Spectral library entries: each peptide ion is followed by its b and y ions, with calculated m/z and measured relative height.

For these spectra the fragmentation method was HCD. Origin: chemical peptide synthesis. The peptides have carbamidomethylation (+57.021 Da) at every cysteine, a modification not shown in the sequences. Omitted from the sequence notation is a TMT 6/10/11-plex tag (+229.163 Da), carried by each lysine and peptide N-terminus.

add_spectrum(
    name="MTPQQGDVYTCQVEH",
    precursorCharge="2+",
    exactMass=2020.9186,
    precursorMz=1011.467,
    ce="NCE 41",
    mass_to_charge=np.array([156.077, 285.119, 361.211, 384.188, 462.258, 512.246, 518.232, 559.311, 672.277, 687.370, 773.325, 815.428, 872.450, 987.477, 1086.545, 1249.608, 1350.656]),
    abundance=np.array([100, 16, 58, 7, 80, 1, 2, 1, 2, 29, 2, 11, 5, 57, 15, 5, 1]),
    annotation=["y1", "y2", "b1", "y3", "b2", "y4", "y8^2+", "b3", "y5", "b4", "y6", "b5", "b6", "b7", "b8", "b9", "b10"]
)

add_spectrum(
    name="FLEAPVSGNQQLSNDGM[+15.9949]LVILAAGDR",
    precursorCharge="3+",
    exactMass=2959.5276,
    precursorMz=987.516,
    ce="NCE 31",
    mass_to_charge=np.array([175.119, 347.167, 418.204, 489.242, 602.326, 619.365, 690.402, 715.410, 814.478, 886.524, 927.562, 973.556, 1030.577, 1131.619, 1144.620, 1272.679, 1400.737, 1447.721, 1513.821, 1560.805]),
    abundance=np.array([15, 40, 44, 66, 64, 54, 93, 78, 40, 100, 15, 29, 11, 29, 37, 28, 15, 51, 25, 13]),
    annotation=["y1", "y3", "y4", "y5", "y6", "b3", "b4", "y7", "y8", "b6", "y9", "b7", "b8", "y11", "b9", "b10", "b11", "y14", "b12", "y15"]
)

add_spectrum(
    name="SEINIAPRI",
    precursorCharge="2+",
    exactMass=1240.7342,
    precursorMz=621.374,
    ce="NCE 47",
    mass_to_charge=np.array([288.203, 317.202, 385.256, 446.245, 456.293, 555.827, 559.329, 569.377, 673.372, 683.420, 786.456, 796.504, 857.493, 925.547]),
    abundance=np.array([2, 15, 13, 59, 12, 1, 39, 3, 100, 12, 16, 6, 6, 2]),
    annotation=["y2", "b1", "y3", "b2", "y4", "b8^2+", "b3", "y5", "b4", "y6", "b5", "y7", "b6", "y8"]
)

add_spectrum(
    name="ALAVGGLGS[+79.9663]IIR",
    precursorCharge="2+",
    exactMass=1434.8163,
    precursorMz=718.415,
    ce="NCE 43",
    mass_to_charge=np.array([175.119, 288.203, 301.207, 401.287, 414.291, 485.328, 584.397, 641.418, 698.440, 811.524, 868.545]),
    abundance=np.array([99, 15, 100, 11, 69, 77, 34, 15, 51, 19, 4]),
    annotation=["y1", "y2", "b1", "y3", "b2", "b3", "b4", "b5", "b6", "b7", "b8"]
)

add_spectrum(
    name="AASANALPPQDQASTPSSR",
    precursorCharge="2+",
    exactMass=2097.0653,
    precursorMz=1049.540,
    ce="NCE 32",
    mass_to_charge=np.array([301.207, 372.244, 446.236, 459.276, 530.314, 547.283, 634.315, 635.805, 644.357, 715.394, 828.478, 833.411, 1173.549, 1265.669, 1270.602, 1383.686, 1454.723]),
    abundance=np.array([10, 10, 8, 9, 9, 5, 3, 4, 18, 53, 100, 28, 7, 5, 72, 7, 4]),
    annotation=["b1", "b2", "y4", "b3", "b4", "y5", "y6", "y12^2+", "b5", "b6", "b7", "y8", "y11", "b11", "y12", "y13", "y14"]
)

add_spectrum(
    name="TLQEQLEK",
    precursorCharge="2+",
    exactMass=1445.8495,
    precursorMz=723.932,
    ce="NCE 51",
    mass_to_charge=np.array([331.218, 376.276, 444.302, 505.318, 572.361, 618.402, 701.403, 746.461, 829.462, 875.504]),
    abundance=np.array([100, 32, 44, 15, 42, 8, 24, 2, 10, 2]),
    annotation=["b1", "y1", "b2", "y2", "b3", "y3", "b4", "y4", "b5", "y5"]
)

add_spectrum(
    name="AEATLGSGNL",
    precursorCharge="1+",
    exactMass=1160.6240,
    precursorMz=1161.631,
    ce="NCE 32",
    mass_to_charge=np.array([301.207, 430.250, 447.220, 501.287, 560.304, 602.335, 715.419, 772.440, 859.472, 916.494, 1030.537]),
    abundance=np.array([25, 56, 3, 50, 3, 100, 59, 44, 28, 15, 24]),
    annotation=["b1", "b2", "y5", "b3", "y6", "b4", "b5", "b6", "b7", "b8", "b9"]
)

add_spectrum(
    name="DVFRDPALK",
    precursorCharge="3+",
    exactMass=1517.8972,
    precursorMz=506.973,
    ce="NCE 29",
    mass_to_charge=np.array([329.228, 345.197, 374.221, 376.276, 431.735, 444.266, 489.360, 515.780, 538.327, 560.397, 572.322, 587.861, 591.334, 657.450, 772.477, 862.462]),
    abundance=np.array([4, 5, 8, 10, 100, 3, 10, 2, 1, 4, 4, 11, 3, 41, 2, 1]),
    annotation=["y4^2+", "b1", "b4^2+", "y1", "b5^2+", "b2", "y2", "b7^2+", "y7^2+", "y3", "b8^2+", "y8^2+", "b3", "y4", "y5", "b5"]
)

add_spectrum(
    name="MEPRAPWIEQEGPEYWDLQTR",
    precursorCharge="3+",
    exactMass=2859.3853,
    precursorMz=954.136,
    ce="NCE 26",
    mass_to_charge=np.array([490.253, 517.309, 670.355, 798.906, 827.416]),
    abundance=np.array([75, 100, 50, 75, 25]),
    annotation=["b2", "y4", "b9^2+", "b11^2+", "b12^2+"]
)

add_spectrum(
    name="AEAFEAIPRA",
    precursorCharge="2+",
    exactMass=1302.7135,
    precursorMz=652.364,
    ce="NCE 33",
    mass_to_charge=np.array([246.156, 301.207, 343.209, 430.250, 456.293, 501.287, 527.330, 607.840, 648.355, 656.373, 777.398, 803.441, 848.435, 874.478, 961.519, 1003.521]),
    abundance=np.array([3, 40, 53, 59, 19, 30, 100, 60, 30, 13, 79, 19, 79, 30, 59, 23]),
    annotation=["y2", "b1", "y3", "b2", "y4", "b3", "y5", "b9^2+", "b4", "y6", "b5", "y7", "b6", "y8", "b7", "y9"]
)

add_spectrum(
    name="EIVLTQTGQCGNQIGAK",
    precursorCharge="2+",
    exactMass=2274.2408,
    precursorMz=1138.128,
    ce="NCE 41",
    mass_to_charge=np.array([359.213, 376.276, 447.313, 472.297, 504.334, 571.365, 617.418, 684.449, 745.477, 785.497, 859.520, 913.556, 916.541, 1014.603, 1071.625, 1076.572, 1199.683, 1204.631, 1261.652, 1362.700, 1490.758, 1530.778, 1591.806]),
    abundance=np.array([98, 27, 13, 100, 54, 92, 21, 47, 7, 19, 6, 13, 10, 5, 4, 9, 3, 2, 7, 5, 1, 2, 3]),
    annotation=["b1", "y1", "y2", "b2", "y3", "b3", "y4", "b4", "y5", "b5", "y6", "b6", "y7", "b7", "b8", "y8", "b9", "y9", "y10", "y11", "y12", "b12", "y13"]
)

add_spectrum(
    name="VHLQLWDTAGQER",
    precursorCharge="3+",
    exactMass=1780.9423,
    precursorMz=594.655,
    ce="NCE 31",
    mass_to_charge=np.array([175.119, 233.652, 290.194, 304.162, 329.239, 354.224, 410.766, 432.220, 466.298, 481.720, 489.242, 503.805, 560.279, 561.319, 579.382, 611.843, 661.326, 707.440, 776.353, 820.524, 962.433, 1075.517, 1203.575]),
    abundance=np.array([5, 5, 7, 1, 6, 100, 28, 1, 35, 1, 16, 4, 16, 12, 29, 3, 36, 21, 54, 14, 41, 19, 2]),
    annotation=["y1", "b2^2+", "b3^2+", "y2", "b1", "b4^2+", "b5^2+", "y3", "b2", "y8^2+", "y4", "b6^2+", "y5", "b7^2+", "b3", "b8^2+", "y6", "b4", "y7", "b5", "y8", "y9", "y10"]
)